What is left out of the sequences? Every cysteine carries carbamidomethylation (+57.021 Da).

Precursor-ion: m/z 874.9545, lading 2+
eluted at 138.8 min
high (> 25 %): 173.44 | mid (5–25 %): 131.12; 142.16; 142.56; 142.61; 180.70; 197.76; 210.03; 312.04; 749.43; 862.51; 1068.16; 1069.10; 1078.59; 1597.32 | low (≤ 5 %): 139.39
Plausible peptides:
#1 LQENWTDIGFGILSR	uncertain, 60%
Fragment ions: 749.43 = y7, 862.51 = y8, 1078.59 = y10

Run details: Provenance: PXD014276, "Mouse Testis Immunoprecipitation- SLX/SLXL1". The sample is from Mus musculus. Conditions of this sample: material: testis lysate; treatment: SLX/SLXL1 antibody immunoprecipitation. The digestion used trypsin. The method of fragmentation was HCD.